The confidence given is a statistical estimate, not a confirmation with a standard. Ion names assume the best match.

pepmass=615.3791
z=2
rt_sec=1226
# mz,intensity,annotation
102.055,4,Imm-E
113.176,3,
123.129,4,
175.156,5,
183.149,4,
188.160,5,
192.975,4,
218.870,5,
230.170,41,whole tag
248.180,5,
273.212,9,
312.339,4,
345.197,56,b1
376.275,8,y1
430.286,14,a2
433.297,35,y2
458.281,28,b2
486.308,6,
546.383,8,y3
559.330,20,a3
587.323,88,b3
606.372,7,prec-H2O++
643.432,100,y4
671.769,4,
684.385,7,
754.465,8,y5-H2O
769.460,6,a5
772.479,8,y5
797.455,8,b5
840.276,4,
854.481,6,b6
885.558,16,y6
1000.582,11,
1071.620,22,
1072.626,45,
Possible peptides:
1) [TMT6plex]-DLEPIGK[TMT6plex], probability 99%
Mods: a TMT 6/10/11-plex tag on the N-terminus and a TMT 6/10/11-plex tag on K7
Backbone bonds with an ion: 6 of 6
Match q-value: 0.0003
Protein: Programmed cell death 6-interacting protein (PDCD6IP, Q5ZJ70)
Neutral mass: 1228.744 Da
Order taken from the database: none

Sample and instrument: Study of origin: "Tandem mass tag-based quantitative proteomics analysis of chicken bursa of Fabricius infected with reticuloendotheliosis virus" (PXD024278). The sample originates from Gallus gallus. Sample conditions: strain: specific-pathogen-free chicken; material: bursa of Fabricius; fraction: 8. Protease for the digest: trypsin. Which instrument and fragmentation? Q Exactive Plus and HCD.